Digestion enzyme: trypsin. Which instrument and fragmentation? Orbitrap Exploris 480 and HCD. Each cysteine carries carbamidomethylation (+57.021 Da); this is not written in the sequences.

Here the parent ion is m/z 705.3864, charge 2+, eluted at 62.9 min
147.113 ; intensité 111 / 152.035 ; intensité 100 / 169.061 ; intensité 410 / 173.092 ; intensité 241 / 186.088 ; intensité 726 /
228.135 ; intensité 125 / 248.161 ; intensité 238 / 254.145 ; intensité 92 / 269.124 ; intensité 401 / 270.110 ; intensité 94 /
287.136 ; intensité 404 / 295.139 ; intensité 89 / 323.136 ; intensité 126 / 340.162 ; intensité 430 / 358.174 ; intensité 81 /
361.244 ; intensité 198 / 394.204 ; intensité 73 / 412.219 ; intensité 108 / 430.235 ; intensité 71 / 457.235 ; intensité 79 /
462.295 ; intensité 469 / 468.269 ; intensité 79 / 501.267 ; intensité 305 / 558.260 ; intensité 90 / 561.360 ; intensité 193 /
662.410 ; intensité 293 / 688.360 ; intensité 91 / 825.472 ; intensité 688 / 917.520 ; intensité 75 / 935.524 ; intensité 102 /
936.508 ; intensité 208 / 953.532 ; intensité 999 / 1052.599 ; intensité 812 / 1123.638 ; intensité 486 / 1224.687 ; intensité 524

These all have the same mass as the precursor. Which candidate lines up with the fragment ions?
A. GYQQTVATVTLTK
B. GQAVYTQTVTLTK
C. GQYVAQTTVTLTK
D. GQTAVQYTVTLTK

D - GQTAVQYTVTLTK.

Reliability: 0.99
Marked peaks: 147.113: y1, 248.161: y2, 361.244: y3, 462.295: y4, 561.360: y5, 662.410: y6, 825.472: y7, 953.532: y8, 1052.599: y9, 1123.638: y10, 1224.687: y11, 186.088: b2, 287.136: b3, 358.174: b4, 457.235: b5, 935.524: y8-H2O, 936.508: y8-NH3, 468.269: y8-H2O²⁺, 169.061: b2-NH3, 269.124: b3-H2O, 270.110: b3-NH3, 340.162: b4-H2O, 173.092: internal-TA, 228.135: internal-VQ